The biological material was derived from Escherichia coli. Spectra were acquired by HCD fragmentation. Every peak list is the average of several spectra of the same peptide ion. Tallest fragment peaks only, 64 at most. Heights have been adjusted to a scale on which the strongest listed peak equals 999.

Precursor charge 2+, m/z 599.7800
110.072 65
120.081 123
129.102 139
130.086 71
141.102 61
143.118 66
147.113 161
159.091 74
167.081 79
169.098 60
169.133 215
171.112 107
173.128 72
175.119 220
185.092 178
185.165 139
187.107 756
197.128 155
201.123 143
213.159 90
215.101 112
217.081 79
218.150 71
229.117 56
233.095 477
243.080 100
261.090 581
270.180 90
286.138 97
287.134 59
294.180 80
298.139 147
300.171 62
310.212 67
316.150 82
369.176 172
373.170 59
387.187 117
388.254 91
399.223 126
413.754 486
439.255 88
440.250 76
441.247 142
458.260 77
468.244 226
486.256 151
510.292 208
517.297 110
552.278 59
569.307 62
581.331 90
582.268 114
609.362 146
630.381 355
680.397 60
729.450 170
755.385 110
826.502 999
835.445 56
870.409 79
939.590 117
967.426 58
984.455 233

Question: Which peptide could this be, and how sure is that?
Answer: DVNDWQFFK
How sure: confident, 99%
Not ruled out: n/a

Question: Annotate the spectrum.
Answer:
immonium F	120.081
y1-H2O	129.102
y1-NH3	130.086
y1	147.113
immonium W	159.091
a2	187.107
b2	215.101
y2	294.180
y3	441.247
y4-NH3	552.278
y4	569.307
y5	755.385
y6	870.409
y7-NH3	967.426
y7	984.455

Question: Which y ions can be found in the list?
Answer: y1, y2, y3, y4, y5, y6 and y7.

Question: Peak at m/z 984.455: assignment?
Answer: Peak m/z 984.455 -> y7: the last 7 residues (NDWQFFK), charge 1+.

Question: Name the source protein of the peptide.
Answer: Allantoinase (allB, P77671), residues 163 to 171.